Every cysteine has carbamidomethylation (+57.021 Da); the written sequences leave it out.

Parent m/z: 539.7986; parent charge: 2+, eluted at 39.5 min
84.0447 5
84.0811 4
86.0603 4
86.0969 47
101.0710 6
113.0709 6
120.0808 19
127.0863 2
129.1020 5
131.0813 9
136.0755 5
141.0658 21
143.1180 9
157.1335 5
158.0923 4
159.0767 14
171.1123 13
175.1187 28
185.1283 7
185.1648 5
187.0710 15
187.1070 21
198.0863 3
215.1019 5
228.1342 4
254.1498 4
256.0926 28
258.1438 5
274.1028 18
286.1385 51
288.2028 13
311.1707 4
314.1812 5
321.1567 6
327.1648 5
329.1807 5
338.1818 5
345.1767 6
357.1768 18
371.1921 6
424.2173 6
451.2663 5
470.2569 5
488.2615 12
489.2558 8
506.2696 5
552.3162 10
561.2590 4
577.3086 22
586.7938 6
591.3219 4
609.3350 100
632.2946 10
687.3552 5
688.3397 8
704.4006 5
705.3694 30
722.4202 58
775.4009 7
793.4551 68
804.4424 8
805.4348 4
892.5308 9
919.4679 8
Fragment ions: imm L/I 86.0969, imm Y 136.0755, int. VA-CO 143.1180, int. AL-CO 157.1335, y1-NH3 158.0923, a2 159.0767, int. VA 171.1123, y1 175.1187, int. AL 185.1283, b2 187.0710, int. DV-CO 187.1070, int. DV 215.1019, a3 258.1438, b3 286.1385, y2-NH3 321.1567, a4 329.1807, y2 338.1818, b4 357.1768, y3 451.2663, b5 470.2569, y4 552.3162, y5-H2O 591.3219, y5 609.3350, y6 722.4202, y7 793.4551, y8 892.5308
Best match: ADVALGTLYR, 0.99
Modified residues: none; Monoisotopic mass: 1077.5819 Da; Error: +0.7 ppm; Backbone bonds with an ion: 8 of 9; Source protein: TetR family transcriptional regulator (RAM_12715, A0A9R0NUU5); Protein's organism: Amycolatopsis mediterranei

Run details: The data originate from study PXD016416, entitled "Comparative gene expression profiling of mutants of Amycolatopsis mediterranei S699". Derived from Amycolatopsis mediterranei S699. Experimental condition: material: cells. Protein digestion was performed with trypsin. Which instrument? Q Exactive.